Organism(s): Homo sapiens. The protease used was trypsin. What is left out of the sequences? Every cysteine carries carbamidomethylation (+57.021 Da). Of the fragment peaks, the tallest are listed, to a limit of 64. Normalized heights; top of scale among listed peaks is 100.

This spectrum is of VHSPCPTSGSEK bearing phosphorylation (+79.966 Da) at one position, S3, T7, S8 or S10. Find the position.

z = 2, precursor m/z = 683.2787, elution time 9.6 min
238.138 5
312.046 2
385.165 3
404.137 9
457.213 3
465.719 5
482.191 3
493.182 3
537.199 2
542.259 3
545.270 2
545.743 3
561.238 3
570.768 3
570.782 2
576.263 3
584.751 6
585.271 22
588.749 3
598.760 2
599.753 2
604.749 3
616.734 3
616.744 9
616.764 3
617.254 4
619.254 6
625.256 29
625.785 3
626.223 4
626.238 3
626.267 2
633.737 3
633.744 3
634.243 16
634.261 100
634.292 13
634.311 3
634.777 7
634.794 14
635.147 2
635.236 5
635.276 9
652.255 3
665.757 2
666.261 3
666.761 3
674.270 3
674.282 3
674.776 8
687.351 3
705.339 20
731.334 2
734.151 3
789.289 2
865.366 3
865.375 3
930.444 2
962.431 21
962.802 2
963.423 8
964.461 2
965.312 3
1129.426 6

site: S3 | peptide: VHS[+79.9663]PCPTSGSEK. The ions b3 at 404.137, y7 at 705.339 and y9 at 962.431 fit S3 and not T7. The observation of b3 at 404.137, y7 at 705.339 and y9 at 962.431 is consistent with S3 and inconsistent with S8. On the basis of b3 at 404.137, y7 at 705.339 and y9 at 962.431, the site that fits is S3, not S10.

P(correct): 99%
Fragment matches:
mz,ion
962.431,y9
705.339,y7
634.794,precursor-H3PO4++ isotope
634.292,precursor-H3PO4++
404.137,b3
674.776,precursor-NH3++
1129.426,y10
584.751,y11-H3PO4++
493.182,b9-H2O++
674.270,precursor-H2O++
865.375,y8
561.238,b11-H3PO4++
633.744,y11++